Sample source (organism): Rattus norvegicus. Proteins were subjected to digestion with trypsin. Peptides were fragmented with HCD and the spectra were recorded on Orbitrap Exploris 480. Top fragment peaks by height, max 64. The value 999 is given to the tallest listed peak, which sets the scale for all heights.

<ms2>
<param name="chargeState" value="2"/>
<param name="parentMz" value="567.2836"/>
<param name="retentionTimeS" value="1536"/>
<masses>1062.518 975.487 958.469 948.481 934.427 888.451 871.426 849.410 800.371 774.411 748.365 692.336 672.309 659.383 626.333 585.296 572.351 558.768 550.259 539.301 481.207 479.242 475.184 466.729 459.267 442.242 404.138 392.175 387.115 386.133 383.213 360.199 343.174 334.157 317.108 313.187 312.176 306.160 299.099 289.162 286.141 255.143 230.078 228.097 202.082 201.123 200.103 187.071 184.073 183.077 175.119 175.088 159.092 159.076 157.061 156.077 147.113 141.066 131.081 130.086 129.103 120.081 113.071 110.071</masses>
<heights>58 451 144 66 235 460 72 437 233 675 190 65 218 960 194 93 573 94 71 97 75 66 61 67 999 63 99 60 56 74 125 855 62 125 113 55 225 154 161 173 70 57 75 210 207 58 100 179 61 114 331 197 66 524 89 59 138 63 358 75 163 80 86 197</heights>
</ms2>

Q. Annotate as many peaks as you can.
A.
  175.119 y1
  289.162 y2
  360.199 y3
  459.267 y4
  572.351 y5
  659.383 y6
  774.411 y7
  888.451 y8
  975.487 y9
  1062.518 y10
  159.076 b2
  343.174 y3-17
  442.242 y4-17
  871.426 y8-17
  479.242 y9-18^2+
  141.066 b2-18
  228.097 b3-18
  131.081 a2
  558.768 precursor-17^2+
  184.073 SN-18 internal
  201.123 SL internal
  202.082 SN internal
  230.078 ND internal
  299.099 SND-18 internal
  317.108 SND internal
  404.138 SSND internal

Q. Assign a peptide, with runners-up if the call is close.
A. ASSNDSLVANR
ID confidence: 99%
Looks chimeric with: DAVTYTEHAK (2+), giving y1 147.113, b2 187.071, b3 286.141, y5 585.296, y6 748.365, y7 849.410, y8 948.481